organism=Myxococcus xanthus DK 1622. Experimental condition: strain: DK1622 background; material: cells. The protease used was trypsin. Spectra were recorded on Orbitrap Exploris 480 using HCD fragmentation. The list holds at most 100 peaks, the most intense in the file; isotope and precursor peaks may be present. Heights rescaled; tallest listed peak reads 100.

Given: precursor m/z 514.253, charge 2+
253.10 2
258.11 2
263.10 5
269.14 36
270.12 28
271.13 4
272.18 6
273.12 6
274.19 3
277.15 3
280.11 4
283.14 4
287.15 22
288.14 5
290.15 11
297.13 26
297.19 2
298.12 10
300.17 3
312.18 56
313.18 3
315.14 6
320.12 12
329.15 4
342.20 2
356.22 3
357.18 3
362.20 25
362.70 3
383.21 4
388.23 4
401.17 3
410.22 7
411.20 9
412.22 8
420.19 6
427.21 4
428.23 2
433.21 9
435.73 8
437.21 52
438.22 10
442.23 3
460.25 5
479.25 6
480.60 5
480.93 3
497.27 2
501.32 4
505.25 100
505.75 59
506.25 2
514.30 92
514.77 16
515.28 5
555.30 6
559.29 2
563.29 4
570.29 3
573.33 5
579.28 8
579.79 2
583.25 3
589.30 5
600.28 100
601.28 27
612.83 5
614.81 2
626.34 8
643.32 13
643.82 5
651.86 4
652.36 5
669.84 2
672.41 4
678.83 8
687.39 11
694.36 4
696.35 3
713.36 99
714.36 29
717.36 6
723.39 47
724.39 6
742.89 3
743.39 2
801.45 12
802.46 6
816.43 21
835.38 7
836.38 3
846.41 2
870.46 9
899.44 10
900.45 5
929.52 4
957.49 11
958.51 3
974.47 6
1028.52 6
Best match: QWLYFDR [very high, 99%]
Matched intensity: 50%
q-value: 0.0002
From protein: Restriction/modification enzyme (MXAN_1808, Q1DBB9)
Protein positions: 1343-1349
Measured neutral mass: 1026.491 Da
What each peak is: 290.15 = y2 +DR, 437.21 = y3 +F, 600.28 = y4 +Y, 713.36 = y5 +L, 357.18 = y5²⁺, 899.44 = y6 +W, 315.14 = b2 +QW, 428.23 = b3 +L, 273.12 = y2-NH3, 420.19 = y3-NH3, 583.25 = y4-NH3, 297.13 = b2-H2O, 298.12 = b2-NH3, 410.22 = b3-H2O, 411.20 = b3-NH3, 835.38 = b6-H2O, 287.15 = a2, 505.25 = parent-H2O²⁺, 263.10 = FD internal, 272.18 = WL-CO internal, 277.15 = LY internal, 300.17 = WL internal, 438.22 = y3 13C, 505.75 = parent-H2O²⁺ 13C, 506.25 = parent-H2O²⁺ 13C2, 601.28 = y4 13C, 714.36 = y5 13C, 836.38 = b6-H2O 13C, 900.45 = y6 13C
Probably mixed in: VLEWIVNR/2 at m/z 514.80, with 342.20 = b3, 388.23 = y3, 501.32 = y4, 687.39 = y5, 816.43 = y6, 929.52 = y7